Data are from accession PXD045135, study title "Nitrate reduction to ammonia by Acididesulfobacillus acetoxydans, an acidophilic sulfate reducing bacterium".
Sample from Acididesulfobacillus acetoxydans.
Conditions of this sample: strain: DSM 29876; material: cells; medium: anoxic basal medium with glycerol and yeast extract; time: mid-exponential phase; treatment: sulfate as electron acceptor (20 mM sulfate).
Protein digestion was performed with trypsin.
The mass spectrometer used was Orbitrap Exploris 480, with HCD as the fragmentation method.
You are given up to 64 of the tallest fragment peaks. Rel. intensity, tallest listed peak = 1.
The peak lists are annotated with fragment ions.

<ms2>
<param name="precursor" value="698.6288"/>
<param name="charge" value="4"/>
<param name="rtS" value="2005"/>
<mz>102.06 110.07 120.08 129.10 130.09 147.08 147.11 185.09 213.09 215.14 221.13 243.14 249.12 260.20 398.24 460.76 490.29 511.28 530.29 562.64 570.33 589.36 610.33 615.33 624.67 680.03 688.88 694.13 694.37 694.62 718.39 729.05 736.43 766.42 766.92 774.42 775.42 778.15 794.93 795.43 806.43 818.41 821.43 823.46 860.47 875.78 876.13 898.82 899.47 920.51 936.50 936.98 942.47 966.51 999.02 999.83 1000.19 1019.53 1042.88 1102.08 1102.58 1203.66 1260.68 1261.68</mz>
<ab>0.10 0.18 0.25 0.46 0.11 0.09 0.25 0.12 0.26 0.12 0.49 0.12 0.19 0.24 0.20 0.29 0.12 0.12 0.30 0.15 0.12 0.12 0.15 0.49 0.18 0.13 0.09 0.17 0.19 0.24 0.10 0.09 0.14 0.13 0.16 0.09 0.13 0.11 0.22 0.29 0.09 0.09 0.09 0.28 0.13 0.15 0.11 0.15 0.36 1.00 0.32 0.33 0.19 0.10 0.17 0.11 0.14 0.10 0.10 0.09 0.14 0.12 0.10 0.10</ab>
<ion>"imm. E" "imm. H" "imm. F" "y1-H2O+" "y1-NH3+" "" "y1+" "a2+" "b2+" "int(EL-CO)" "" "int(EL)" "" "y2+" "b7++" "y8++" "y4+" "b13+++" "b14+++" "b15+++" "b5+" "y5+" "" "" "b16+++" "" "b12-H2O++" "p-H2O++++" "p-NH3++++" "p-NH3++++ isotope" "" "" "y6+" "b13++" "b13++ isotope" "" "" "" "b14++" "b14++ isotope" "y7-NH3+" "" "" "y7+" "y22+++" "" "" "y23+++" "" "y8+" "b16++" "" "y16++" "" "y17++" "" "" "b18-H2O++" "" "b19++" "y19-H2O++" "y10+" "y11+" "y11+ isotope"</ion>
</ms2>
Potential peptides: {"PDKKTPKLDELEHGPWPSFVTEIK": 0.99}
Mods: none | Intensity explained: 70% | From protein: Sulfite reductase (NADPH) (DEACI_0668, A0A8S0W6P1) | Residues: 2-25 | Protein's organism: Acididesulfobacillus acetoxydans | Measured neutral mass: 2790.486 Da